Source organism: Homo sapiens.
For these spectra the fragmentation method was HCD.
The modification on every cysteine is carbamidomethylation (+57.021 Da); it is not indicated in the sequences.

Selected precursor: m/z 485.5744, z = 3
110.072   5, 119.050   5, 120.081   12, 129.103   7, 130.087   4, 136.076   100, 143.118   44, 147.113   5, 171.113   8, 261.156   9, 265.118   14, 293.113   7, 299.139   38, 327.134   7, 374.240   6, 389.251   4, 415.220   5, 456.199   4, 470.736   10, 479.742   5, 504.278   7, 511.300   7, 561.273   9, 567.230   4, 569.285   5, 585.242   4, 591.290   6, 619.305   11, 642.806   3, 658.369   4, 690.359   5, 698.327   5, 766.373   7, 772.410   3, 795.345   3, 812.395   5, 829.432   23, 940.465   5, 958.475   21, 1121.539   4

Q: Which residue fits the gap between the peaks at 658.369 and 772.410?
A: The spacing of 114.041 matches asparagine (N), whose residue mass is 114.043.

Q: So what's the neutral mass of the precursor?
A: A neutral mass of 1453.701 Da follows from (m/z − 1.00728) × 3.

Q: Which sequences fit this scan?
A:
- GLYYEGNFHLNK | 0.99

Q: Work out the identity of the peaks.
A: y1 (147.11); y2 (261.16); y3 (374.24); y4 (511.30); y5 (658.37); y6 (772.41); y7 (829.43); y7^2 (415.22); y8 (958.48); y8^2 (479.74); y9 (1121.54); y9^2 (561.27); y10^2 (642.81); b2 (171.11); y1-H2O (129.10); y1-NH3 (130.09); y8-H2O (940.47); y8-H2O^2 (470.74); a2 (143.12); int(YE-CO) (265.12); int(YE) (293.11); int(YY-CO) (299.14); int(YY) (327.13); int(GNFH) (456.20); imm. H (110.07); imm. F (120.08); imm. Y (136.08)

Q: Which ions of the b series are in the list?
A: b2.